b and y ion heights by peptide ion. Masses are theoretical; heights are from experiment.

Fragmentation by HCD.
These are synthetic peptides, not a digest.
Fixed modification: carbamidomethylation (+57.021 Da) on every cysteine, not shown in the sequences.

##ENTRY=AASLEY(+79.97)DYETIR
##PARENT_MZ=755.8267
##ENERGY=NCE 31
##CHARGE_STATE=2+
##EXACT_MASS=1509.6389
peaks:
mz:1039.413 int:100 y(7)
mz:1168.456 int:94 y(8)
mz:796.384 int:40 y(6)
mz:230.114 int:38 b(3)
mz:681.357 int:36 y(5)
mz:389.251 int:33 y(3)
mz:641.274 int:32 y(9) 2+
mz:518.293 int:26 y(4)
mz:143.081 int:21 b(2)
mz:175.119 int:21 y(1)
mz:1281.540 int:20 y(9)
mz:584.732 int:15 y(8) 2+
mz:1368.572 int:15 y(10)
mz:288.203 int:10 y(2)
mz:684.790 int:5 y(10) 2+
mz:343.198 int:4 b(4)
mz:472.240 int:3 b(5)
mz:830.297 int:1 b(7)

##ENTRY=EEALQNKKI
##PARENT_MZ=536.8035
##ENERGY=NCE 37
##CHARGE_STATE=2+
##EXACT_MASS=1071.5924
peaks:
mz:259.092 int:100 b(2)
mz:260.197 int:73 y(2)
mz:814.515 int:56 y(7)
mz:630.393 int:55 y(5)
mz:330.130 int:48 b(3)
mz:502.335 int:42 y(4)
mz:388.292 int:39 y(3)
mz:743.477 int:37 y(6)
mz:471.256 int:25 b(8) 2+
mz:132.102 int:23 y(1)
mz:372.242 int:22 y(6) 2+
mz:407.761 int:20 y(7) 2+
mz:941.505 int:11 b(8)
mz:943.557 int:7 y(8)
mz:315.700 int:6 y(5) 2+
mz:443.214 int:5 b(4)
mz:472.282 int:5 y(8) 2+
mz:813.410 int:5 b(7)

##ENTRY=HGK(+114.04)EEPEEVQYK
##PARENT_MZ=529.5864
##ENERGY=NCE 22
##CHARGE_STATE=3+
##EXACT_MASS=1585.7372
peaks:
mz:446.724 int:100 y(7) 2+
mz:695.311 int:45 b(5)
mz:892.441 int:40 y(7)
mz:348.159 int:36 b(5) 2+
mz:461.207 int:23 b(7) 2+
mz:666.346 int:23 y(5)
mz:525.728 int:14 b(8) 2+
mz:396.685 int:13 b(6) 2+
mz:537.303 int:12 y(4)
mz:795.388 int:10 y(6)
mz:566.268 int:7 b(4)
mz:438.235 int:6 y(3)
mz:310.176 int:5 y(2)
mz:511.245 int:5 y(8) 2+
mz:575.262 int:5 b(9) 2+
mz:639.291 int:5 b(10) 2+
mz:725.346 int:4 y(11) 2+
mz:147.113 int:3 y(1)
mz:283.638 int:3 b(4) 2+
mz:575.767 int:3 y(9) 2+
mz:720.823 int:2 b(11) 2+
mz:437.226 int:1 b(3)
mz:921.406 int:1 b(7)

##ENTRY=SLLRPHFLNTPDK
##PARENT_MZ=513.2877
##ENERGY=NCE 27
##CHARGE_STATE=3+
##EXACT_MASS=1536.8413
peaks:
mz:669.370 int:100 y(11) 2+
mz:704.420 int:24 b(6)
mz:426.248 int:23 b(7) 2+
mz:352.714 int:20 b(6) 2+
mz:687.367 int:20 y(6)
mz:696.375 int:15 b(12) 2+
mz:574.283 int:14 y(5)
mz:201.123 int:13 b(2)
mz:359.193 int:12 y(3)
mz:612.828 int:12 y(10) 2+
mz:147.113 int:11 y(1)
mz:834.436 int:10 y(7)
mz:539.811 int:9 b(9) 2+
mz:590.335 int:9 b(10) 2+
mz:482.790 int:6 b(8) 2+
mz:417.721 int:5 y(7) 2+
mz:725.912 int:5 y(12) 2+
mz:460.240 int:4 y(4)
mz:470.309 int:4 b(4)
mz:534.777 int:3 y(9) 2+
mz:262.140 int:2 y(2)
mz:486.251 int:2 y(8) 2+
mz:851.489 int:2 b(7)
mz:964.573 int:2 b(8)
mz:1068.547 int:2 y(9)

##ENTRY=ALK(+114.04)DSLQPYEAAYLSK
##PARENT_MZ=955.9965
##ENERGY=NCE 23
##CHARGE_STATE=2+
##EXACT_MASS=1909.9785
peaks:
mz:1041.525 int:100 y(9)
mz:870.468 int:64 b(7)
mz:863.936 int:48 y(14) 2+
mz:427.266 int:27 b(3)
mz:1169.584 int:26 y(10)
mz:742.409 int:24 b(6)
mz:1484.727 int:21 y(13)
mz:1369.700 int:13 y(12)
mz:542.293 int:12 b(4)
mz:347.229 int:10 y(3)
mz:510.292 int:10 y(4)
mz:234.145 int:9 y(2)
mz:652.366 int:8 y(6)
mz:1282.668 int:8 y(11)
mz:581.329 int:6 y(5)
mz:629.325 int:6 b(5)
mz:781.409 int:5 y(7)
mz:1259.627 int:5 b(10)
mz:1401.701 int:5 b(12)
mz:920.478 int:4 y(15) 2+
mz:1564.764 int:4 b(13)
mz:1677.848 int:4 b(14)
mz:882.944 int:3 b(15) 2+
mz:1130.584 int:3 b(9)
mz:1330.664 int:3 b(11)
mz:147.113 int:2 y(1)
mz:701.354 int:2 b(12) 2+
mz:782.886 int:2 b(13) 2+
mz:839.428 int:2 b(14) 2+
mz:944.472 int:2 y(8)
mz:967.521 int:2 b(8)

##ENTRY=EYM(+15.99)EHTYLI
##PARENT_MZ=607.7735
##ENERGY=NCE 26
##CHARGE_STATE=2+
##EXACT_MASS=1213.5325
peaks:
mz:132.102 int:100 y(1)
mz:970.361 int:79 b(7)
mz:1083.445 int:71 b(8)
mz:245.186 int:63 y(2)
mz:922.434 int:24 y(7)
mz:485.684 int:18 b(7) 2+
mz:807.298 int:18 b(6)
mz:542.226 int:13 b(8) 2+
mz:293.113 int:6 b(2)
mz:646.356 int:6 y(5)
mz:706.250 int:6 b(5)
mz:775.398 int:6 y(6)
mz:1085.497 int:3 y(8)

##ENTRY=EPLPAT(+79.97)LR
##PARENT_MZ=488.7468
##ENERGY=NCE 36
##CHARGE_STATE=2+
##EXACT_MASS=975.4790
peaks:
mz:319.157 int:100 y(5) 2+
mz:175.119 int:59 y(1)
mz:288.203 int:58 y(2)
mz:637.307 int:40 y(5)
mz:540.254 int:12 y(4)
mz:227.103 int:11 b(2)
mz:469.217 int:4 y(3)
mz:750.391 int:4 y(6)
mz:340.187 int:2 b(3)